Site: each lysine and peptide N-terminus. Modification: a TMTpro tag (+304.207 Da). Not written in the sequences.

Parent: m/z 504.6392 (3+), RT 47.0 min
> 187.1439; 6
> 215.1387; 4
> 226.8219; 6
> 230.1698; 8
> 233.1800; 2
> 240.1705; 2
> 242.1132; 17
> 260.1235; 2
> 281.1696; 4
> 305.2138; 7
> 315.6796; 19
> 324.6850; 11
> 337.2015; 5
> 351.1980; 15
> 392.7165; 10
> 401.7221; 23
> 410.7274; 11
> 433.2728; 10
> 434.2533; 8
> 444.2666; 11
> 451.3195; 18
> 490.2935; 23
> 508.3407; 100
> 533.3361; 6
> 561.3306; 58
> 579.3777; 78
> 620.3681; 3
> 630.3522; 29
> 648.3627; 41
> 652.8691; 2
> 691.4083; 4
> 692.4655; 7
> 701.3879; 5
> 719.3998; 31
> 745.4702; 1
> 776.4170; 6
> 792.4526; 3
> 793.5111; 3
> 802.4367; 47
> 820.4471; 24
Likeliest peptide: GAGASATLAGK - high, 99%
PTMs: only the fixed ones
Formula: C53[13C]14H116N14[15N]4O20
Error: -0.4 ppm
Matched intensity: 78%
Bonds covered: 9 of 10
Organism: Bdellovibrio bacteriovorus
Neutral mass: 1510.896 Da
Ions assigned: {"508.3407": "y_2", "579.3777": "y_3", "561.3306": "b_4", "802.4367": "b_7-H2O", "648.3627": "b_5", "719.3998": "b_6", "630.3522": "b_5-H2O", "820.4471": "b_7", "490.2935": "b_3", "451.3195": "y_1", "242.1132": "int SAT-H2O", "433.2728": "b_2", "305.2138": "whole tag", "692.4655": "y_4", "533.3361": "a_4", "187.1439": "int TL-CO", "701.3879": "b_6-H2O", "691.4083": "a_6", "215.1387": "int TL", "792.4526": "a_7", "620.3681": "a_5", "793.5111": "y_5", "260.1235": "int SAT"}

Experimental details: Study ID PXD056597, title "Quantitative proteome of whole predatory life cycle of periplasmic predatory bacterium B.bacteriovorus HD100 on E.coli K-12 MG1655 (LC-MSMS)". Organism of origin: Bdellovibrio bacteriovorus HD100. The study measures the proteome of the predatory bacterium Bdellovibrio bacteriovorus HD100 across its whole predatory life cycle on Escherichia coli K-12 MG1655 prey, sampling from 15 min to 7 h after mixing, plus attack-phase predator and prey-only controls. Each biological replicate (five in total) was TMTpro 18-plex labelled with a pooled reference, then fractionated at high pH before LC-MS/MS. Proteins were subjected to digestion with trypsin. Note that the instrument was Orbitrap Fusion Lumos.